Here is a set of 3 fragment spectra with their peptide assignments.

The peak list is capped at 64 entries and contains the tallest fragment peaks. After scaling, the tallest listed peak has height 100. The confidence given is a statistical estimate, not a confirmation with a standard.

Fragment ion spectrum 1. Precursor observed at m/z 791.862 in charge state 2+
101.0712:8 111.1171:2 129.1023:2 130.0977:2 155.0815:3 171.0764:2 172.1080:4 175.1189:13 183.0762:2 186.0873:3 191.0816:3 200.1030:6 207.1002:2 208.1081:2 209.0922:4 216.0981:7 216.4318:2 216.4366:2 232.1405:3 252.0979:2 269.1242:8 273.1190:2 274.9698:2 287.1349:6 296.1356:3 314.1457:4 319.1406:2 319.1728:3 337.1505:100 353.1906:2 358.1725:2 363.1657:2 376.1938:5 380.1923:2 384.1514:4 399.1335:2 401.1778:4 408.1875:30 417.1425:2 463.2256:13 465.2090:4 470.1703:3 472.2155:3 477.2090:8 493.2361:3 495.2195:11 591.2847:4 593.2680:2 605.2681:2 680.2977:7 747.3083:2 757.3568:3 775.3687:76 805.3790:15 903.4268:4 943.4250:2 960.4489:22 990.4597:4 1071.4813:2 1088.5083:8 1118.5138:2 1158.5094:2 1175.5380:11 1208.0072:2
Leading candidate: [Gln->pyro-Glu]-QPQASQGQPSQSGSGR
Confidence in the match: 0.99
Monoisotopic mass: 1581.7132 Da
Share of listed intensity explained: 84%
Protein: Filaggrin-2 (Flg2, Q2VIS4)
Matched peaks:
101.0712 8 immonium Q
111.1171 2 none
129.1023 2 none
130.0977 2 none
155.0815 3 none
171.0764 2 none
172.1080 4 internal QA-CO
175.1189 13 y1
183.0762 2 none
186.0873 3 internal QG
191.0816 3 b2-H2O
200.1030 6 internal QA
207.1002 2 none
208.1081 2 none
209.0922 4 b2
216.0981 7 internal SQ
216.4318 2 none
216.4366 2 none
232.1405 3 y2
252.0979 2 none
269.1242 8 internal QAS-H2O
273.1190 2 internal SQG
274.9698 2 none
287.1349 6 internal QAS
296.1356 3 none
314.1457 4 internal QGQ
319.1406 2 b3-H2O
319.1728 3 y3
337.1505 100 b3
353.1906 2 none
358.1725 2 none
363.1657 2 none
376.1938 5 y4
380.1923 2 a4
384.1514 4 none
399.1335 2 none
401.1778 4 internal SQGQ
408.1875 30 b4
417.1425 2 none
463.2256 13 y5
465.2090 4 none
470.1703 3 none
472.2155 3 y10-NH3^2
477.2090 8 b5-H2O
493.2361 3 none
495.2195 11 b5
591.2847 4 y6
593.2680 2 none
605.2681 2 b6-H2O
680.2977 7 b7
747.3083 2 none
757.3568 3 y8-H2O
775.3687 76 y8
805.3790 15 none
903.4268 4 y9
943.4250 2 y10-NH3
960.4489 22 y10
990.4597 4 none
1071.4813 2 y11-NH3
1088.5083 8 y11
1118.5138 2 none
1158.5094 2 y12-NH3
1175.5380 11 y12
1208.0072 2 none

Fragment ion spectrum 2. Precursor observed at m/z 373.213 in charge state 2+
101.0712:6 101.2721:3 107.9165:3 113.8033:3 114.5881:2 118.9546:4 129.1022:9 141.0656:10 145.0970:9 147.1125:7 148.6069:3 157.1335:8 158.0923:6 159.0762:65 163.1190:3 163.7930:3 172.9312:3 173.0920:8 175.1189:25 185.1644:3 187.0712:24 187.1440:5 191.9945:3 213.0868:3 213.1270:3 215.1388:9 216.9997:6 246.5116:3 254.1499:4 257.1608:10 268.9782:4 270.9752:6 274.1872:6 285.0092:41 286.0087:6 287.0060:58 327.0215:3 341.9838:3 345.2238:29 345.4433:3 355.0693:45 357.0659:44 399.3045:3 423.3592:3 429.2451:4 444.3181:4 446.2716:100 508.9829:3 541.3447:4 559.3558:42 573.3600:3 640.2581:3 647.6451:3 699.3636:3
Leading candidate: DAITAVR
Confidence in the match: 0.85
Monoisotopic mass: 744.4130 Da
Share of listed intensity explained: 51%
Protein: Collagen alpha-3(VI) chain (Col6a3, E9PWQ3)
Matched peaks:
101.0712 6 none
101.2721 3 none
107.9165 3 none
113.8033 3 none
114.5881 2 none
118.9546 4 none
129.1022 9 none
141.0656 10 none
145.0970 9 internal TA-CO
147.1125 7 none
148.6069 3 none
157.1335 8 none
158.0923 6 y1-NH3
159.0762 65 a2
163.1190 3 none
163.7930 3 none
172.9312 3 none
173.0920 8 internal TA
175.1189 25 y1
185.1644 3 none
187.0712 24 b2
187.1440 5 internal IT-CO
191.9945 3 none
213.0868 3 none
213.1270 3 none
215.1388 9 internal IT
216.9997 6 none
246.5116 3 none
254.1499 4 none
257.1608 10 y2-NH3
268.9782 4 none
270.9752 6 none
274.1872 6 y2
285.0092 41 none
286.0087 6 none
287.0060 58 none
327.0215 3 none
341.9838 3 none
345.2238 29 y3
345.4433 3 none
355.0693 45 none
357.0659 44 none
399.3045 3 none
423.3592 3 none
429.2451 4 y4-NH3
444.3181 4 none
446.2716 100 y4
508.9829 3 none
541.3447 4 y5-H2O
559.3558 42 y5
573.3600 3 none
640.2581 3 none
647.6451 3 none
699.3636 3 none

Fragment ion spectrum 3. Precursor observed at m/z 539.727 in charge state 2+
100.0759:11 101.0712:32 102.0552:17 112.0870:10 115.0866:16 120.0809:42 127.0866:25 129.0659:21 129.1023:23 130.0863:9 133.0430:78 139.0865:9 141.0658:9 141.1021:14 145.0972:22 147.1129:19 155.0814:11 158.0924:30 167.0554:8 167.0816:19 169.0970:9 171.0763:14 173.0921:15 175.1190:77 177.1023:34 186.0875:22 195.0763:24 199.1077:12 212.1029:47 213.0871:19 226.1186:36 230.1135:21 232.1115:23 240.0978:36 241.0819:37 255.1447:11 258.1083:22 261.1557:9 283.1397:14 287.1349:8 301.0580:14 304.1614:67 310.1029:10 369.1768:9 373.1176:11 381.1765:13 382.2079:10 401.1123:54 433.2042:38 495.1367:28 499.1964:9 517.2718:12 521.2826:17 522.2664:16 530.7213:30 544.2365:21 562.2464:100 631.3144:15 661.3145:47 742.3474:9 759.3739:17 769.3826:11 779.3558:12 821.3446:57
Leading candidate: QEC[Carbamidomethyl]VEEER
Confidence in the match: 0.98
Monoisotopic mass: 1077.4397 Da
Share of listed intensity explained: 51%
Protein: Trichohyalin (Tchh, A0A0B4J1F9)
Matched peaks:
100.0759 11 none
101.0712 32 a1
102.0552 17 immonium E
112.0870 10 immonium R-NH3
115.0866 16 none
120.0809 42 none
127.0866 25 none
129.0659 21 none
129.1023 23 none
130.0863 9 none
133.0430 78 immonium C(cam)
139.0865 9 none
141.0658 9 none
141.1021 14 none
145.0972 22 none
147.1129 19 none
155.0814 11 none
158.0924 30 y1-NH3
167.0554 8 none
167.0816 19 none
169.0970 9 none
171.0763 14 none
173.0921 15 none
175.1190 77 y1
177.1023 34 none
186.0875 22 none
195.0763 24 none
199.1077 12 none
212.1029 47 none
213.0871 19 none
226.1186 36 none
230.1135 21 a2
232.1115 23 none
240.0978 36 b2-H2O
241.0819 37 b2-NH3
255.1447 11 none
258.1083 22 b2
261.1557 9 none
283.1397 14 none
287.1349 8 y2-NH3
301.0580 14 none
304.1614 67 y2
310.1029 10 none
369.1768 9 none
373.1176 11 none
381.1765 13 none
382.2079 10 none
401.1123 54 b3-NH3
433.2042 38 y3
495.1367 28 none
499.1964 9 b4-H2O
517.2718 12 none
521.2826 17 none
522.2664 16 none
530.7213 30 precursor-H2O^2
544.2365 21 y4-H2O
562.2464 100 y4
631.3144 15 none
661.3145 47 y5
742.3474 9 none
759.3739 17 none
769.3826 11 none
779.3558 12 none
821.3446 57 y6

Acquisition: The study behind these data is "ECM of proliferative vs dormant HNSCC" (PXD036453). The study covers Homo sapiens and Mus musculus. Proteolysis: trypsin. The mass spectrometer was LTQ Orbitrap Velos.